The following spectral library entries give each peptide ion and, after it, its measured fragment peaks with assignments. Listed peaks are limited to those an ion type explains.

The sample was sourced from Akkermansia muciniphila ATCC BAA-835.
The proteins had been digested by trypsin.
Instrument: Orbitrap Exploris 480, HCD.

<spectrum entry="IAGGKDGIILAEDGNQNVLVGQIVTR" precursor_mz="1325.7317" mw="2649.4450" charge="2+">
<masses>175.119 276.166 375.235 427.266 488.319 542.293 599.315 673.399 684.404 712.399 772.468 825.484 885.552 938.569 984.626 1009.604 1098.664 1138.648 1233.670 1253.671 1316.729 1317.223 1397.788 1512.810 1641.862 1712.899 1825.983 1939.070</masses>
<heights>198 172 202 162 157 428 242 1000 255 789 333 706 472 444 114 277 168 178 222 397 189 605 550 248 256 367 271 168</heights>
<ion>"y1" "y2" "y3" "b5" "y4" "b6" "b7" "y6" "a8" "b8" "y7" "b9" "y8" "b10" "y9" "b11" "y10" "b12" "y24 2+" "b13" "p-H2O 2+" "p-NH3 2+" "y13" "y14" "y15" "y16" "y17" "y18"</ion>
</spectrum>
Estimated confidence: near certain

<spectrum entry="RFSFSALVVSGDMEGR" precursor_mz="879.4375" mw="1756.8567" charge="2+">
<masses>120.081 157.109 175.119 215.114 232.140 492.223 734.278 751.300 809.421 850.372 870.437 870.924 908.498 949.455 1007.557 1062.519 1133.562 1220.597 1249.611 1266.646 1397.710 1454.701 1498.727 1526.730 1583.766 1601.770</masses>
<heights>33 67 117 33 272 531 38 46 59 64 295 1000 116 54 101 49 39 40 38 506 41 33 35 176 43 116</heights>
<ion>"Imm-F" "y1-H2O" "y1" "y2-NH3" "y2" "y4" "y7-NH3" "y7" "b7" "y8" "p-H2O 2+" "p-NH3 2+" "b8" "y9" "b9" "y10" "y11" "y12" "b12-NH3" "b12" "b13" "y14" "a14" "b14" "b15" "y15"</ion>
</spectrum>
Estimated confidence: near certain